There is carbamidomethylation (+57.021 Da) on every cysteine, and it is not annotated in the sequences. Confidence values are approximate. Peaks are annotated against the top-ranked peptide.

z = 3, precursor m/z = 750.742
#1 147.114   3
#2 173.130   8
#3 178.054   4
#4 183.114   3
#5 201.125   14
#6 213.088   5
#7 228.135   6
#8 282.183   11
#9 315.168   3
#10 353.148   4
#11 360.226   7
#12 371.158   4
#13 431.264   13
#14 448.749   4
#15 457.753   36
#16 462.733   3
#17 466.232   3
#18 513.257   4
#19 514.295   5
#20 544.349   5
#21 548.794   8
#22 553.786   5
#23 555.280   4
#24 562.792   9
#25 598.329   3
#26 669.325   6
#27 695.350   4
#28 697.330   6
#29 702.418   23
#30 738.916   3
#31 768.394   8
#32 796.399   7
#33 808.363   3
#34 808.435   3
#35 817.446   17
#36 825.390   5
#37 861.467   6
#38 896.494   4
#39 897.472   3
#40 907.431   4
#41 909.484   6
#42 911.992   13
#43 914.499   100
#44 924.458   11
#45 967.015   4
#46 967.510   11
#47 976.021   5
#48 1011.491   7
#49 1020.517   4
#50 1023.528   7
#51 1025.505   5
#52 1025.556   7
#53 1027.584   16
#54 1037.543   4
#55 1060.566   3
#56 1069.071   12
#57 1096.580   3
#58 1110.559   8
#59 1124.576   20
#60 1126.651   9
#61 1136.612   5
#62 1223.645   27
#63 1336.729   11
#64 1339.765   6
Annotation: y1 147.114; y3 360.226; y4 431.264; y5 544.349; y7 702.418; y8 817.446; y9 914.499; y9 2+ 457.753; y10 1027.584; y10 2+ 514.295; y11 1126.651; y14 1339.765; y15 2+ 738.916; y18 2+ 861.467; y19 2+ 911.992; y20 2+ 976.021; y21 2+ 1025.556; y22 2+ 1069.071; b2 201.125; b11 1025.505; b11 2+ 513.257; b12 1124.576; b12 2+ 562.792; b13 1223.645; b14 1336.729; y9-H2O 896.494; y9-NH3 897.472; y9-H2O 2+ 448.749; y20-H2O 2+ 967.015; y20-NH3 2+ 967.510; y22-NH3 2+ 1060.566; b2-H2O 183.114; b3-H2O 282.183; b12-H2O 2+ 553.786; a2 173.130; a12 1096.580; internal-PD 213.088; internal-VQ 228.135; internal-SVQ 315.168; internal-PDGT 371.158; internal-PDGTIA 555.280
Possible sequences: {"ISVQTGTSHGGVVLPDGTIANVK": 0.99}
Elemental formula: C97H164N28O33
Bonds covered: 17 of 22
Protein: Putative fructose-biphosphate aldolase (fba, Q1PYR9)
Location: 282-304
Residues whose order the peaks leave open: G6-S8, G17-T18, N21-V22

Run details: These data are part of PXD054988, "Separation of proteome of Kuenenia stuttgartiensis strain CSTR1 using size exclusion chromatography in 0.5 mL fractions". The material is from Candidatus Kuenenia stuttgartensis. Cell extract of the anammox bacterium Kuenenia stuttgartiensis strain CSTR1 was separated by size exclusion chromatography into 0.5 mL fractions. Each fraction and the crude extract were analysed by shotgun proteomics to map protein elution profiles. Digestion: trypsin. The fragmentation method was HCD, and the measurements were made on Orbitrap Fusion.